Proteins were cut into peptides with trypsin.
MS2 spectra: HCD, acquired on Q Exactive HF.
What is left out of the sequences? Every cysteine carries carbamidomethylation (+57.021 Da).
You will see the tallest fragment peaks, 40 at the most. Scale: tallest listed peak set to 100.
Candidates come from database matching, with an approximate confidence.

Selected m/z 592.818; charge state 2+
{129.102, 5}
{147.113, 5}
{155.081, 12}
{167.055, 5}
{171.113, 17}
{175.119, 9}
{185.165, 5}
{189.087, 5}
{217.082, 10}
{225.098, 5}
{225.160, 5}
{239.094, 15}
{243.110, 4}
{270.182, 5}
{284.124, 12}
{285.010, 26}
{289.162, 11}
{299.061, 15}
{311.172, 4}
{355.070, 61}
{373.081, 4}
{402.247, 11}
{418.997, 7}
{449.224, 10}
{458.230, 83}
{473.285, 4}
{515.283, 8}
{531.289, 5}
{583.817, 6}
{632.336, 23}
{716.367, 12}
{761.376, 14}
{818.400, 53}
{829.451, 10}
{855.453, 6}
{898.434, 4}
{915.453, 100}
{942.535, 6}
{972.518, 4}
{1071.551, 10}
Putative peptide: IGVPGETELGGR
Estimated probability: 0.99
Lower-ranked matches: none in contention
Elemental formula: C50H85N15O18 | Intensity explained: 63% | Cleavages seen: 10 of 11 | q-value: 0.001 | Observed mass: 1183.621 Da | Order not fixed by the main ion series: none
Peak assignments: 175.119 -> y1 | 289.162 -> y3 | 402.247 -> y4 | 531.289 -> y5 | 632.336 -> y6 | 761.376 -> y7 | 818.400 -> y8 | 915.453 -> y9 | 458.230 -> y9++ | 1071.551 -> y11 | 171.113 -> b2 | 270.182 -> b3 | 898.434 -> y9-NH3 | 449.224 -> y9-H2O++ | 583.817 -> prec-H2O++ | 155.081 -> internal-PG | 284.124 -> internal-PGE | 311.172 -> internal-GVPG